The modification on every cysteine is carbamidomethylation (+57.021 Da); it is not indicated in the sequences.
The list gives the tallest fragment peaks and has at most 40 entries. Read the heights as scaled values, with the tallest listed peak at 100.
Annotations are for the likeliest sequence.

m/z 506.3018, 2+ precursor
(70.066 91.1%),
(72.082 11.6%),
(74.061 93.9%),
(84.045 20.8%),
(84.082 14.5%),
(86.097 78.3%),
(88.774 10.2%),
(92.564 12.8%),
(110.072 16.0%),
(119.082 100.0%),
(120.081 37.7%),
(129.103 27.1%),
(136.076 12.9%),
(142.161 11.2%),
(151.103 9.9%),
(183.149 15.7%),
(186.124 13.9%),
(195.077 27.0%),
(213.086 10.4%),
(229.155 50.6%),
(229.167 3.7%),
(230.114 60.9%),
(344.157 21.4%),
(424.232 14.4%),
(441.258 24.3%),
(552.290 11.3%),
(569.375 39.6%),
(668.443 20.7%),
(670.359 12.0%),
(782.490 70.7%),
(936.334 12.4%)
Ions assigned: [(229.16, "y2 +PI"), (569.38, "y5 +ARL"), (668.44, "y6 +V"), (782.49, "y7 +N"), (230.11, "b2 +TQ"), (344.16, "b3 +N"), (670.36, "b6 +VAR"), (213.09, "b2-NH3"), (74.06, "a1"), (441.26, "int(NVAR)"), (70.07, "imm(P)"), (72.08, "imm(V)"), (84.05, "imm(Q-NH3)"), (86.10, "imm(L/I)")]
Shortlist:
1. TQNVARLPI, secure, 99%
Mods: none
Molecular formula: C44H78N14O13
Theoretical neutral mass: 1010.5873 Da
Precursor mass error: +1.7 ppm
Explained intensity: 63%
Bonds covered: 5 of 8
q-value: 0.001
Observed mass: 1010.589 Da

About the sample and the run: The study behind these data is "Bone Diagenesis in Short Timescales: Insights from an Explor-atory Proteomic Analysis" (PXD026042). In terms of species, the sample is from Rattus rattus. The sample: material: limb bone; extract: acid-insoluble guanidine hydrochloride extract. Peptides were produced with trypsin as the protease. Which instrument? Q Exactive HF.